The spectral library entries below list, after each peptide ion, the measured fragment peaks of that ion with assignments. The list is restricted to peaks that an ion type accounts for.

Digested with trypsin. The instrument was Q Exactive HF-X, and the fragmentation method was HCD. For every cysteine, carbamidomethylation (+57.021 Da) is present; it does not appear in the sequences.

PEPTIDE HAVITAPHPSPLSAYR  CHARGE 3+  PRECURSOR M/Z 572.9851
1) 110.073;1000 Imm-H
2) 890.485;916 y8
3) 209.106;556 b2
4) 706.397;351 y6
5) 593.348;326 b6
6) 235.123;254 int(PH)
7) 181.111;238 a2
8) 175.121;215 y1
9) 197.131;179 int(IT-H2O)
10) 414.236;158 b8++
11) 1124.598;158 y10
12) 207.127;154 int(PH-CO)
13) 308.176;154 b3
14) 353.703;153 y6++
15) 575.336;153 b6-H2O
16) 793.430;134 y7
17) 790.443;130 y15++
18) 754.926;128 y14++
19) 290.165;119 b3-H2O
20) 690.402;111 b7
21) 185.095;98 int(PS)
22) 157.099;80 int(PS-CO)
23) 562.802;79 y10++
24) 496.257;78 y4
25) 215.142;76 int(IT)
26) 136.077;75 Imm-Y
27) 445.745;65 y8++
28) 1027.548;64 y9
Estimated confidence: very high

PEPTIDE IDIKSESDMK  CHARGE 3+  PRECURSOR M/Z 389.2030
1) 129.104;1000 y1-H2O
2) 278.157;531 y2
3) 201.126;500 a2
4) 696.296;454 y6
5) 147.115;296 y1
6) 824.392;202 y7
7) 412.700;177 y7++
8) 526.757;159 y9++
9) 130.088;151 y1-NH3
10) 469.243;117 y8++
11) 229.121;105 b2
12) 104.055;85 Imm-M
13) 480.220;74 y4
14) 609.262;47 y5
15) 242.190;46 int(IK)
16) 404.185;44 y7-NH3++
17) 678.284;43 y6-H2O
18) 260.147;30 y2-H2O
19) 806.385;28 y7-H2O
20) 217.085;27 int(SE)
21) 444.254;23 int(DIKS)
22) 101.109;21 Imm-K
Estimated confidence: very high

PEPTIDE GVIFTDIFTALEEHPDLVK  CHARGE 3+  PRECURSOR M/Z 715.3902
1) 129.104;1000 a2
2) 270.185;559 b3
3) 571.351;553 y5
4) 120.082;481 Imm-F
5) 699.876;446 y12++
6) 157.099;390 b2
7) 147.115;387 y1
8) 1251.666;378 y11
9) 261.163;335 int(IF)
10) 966.503;334 y8
11) 1150.624;319 y10
12) 233.168;309 int(IF-CO)
13) 477.242;307 int(IFTD)
14) 864.955;269 y15++ M+1
15) 837.463;262 y7
16) 1079.576;238 y9
17) 709.390;213 p-H2O+++
18) 864.454;197 y15++
Estimated confidence: very high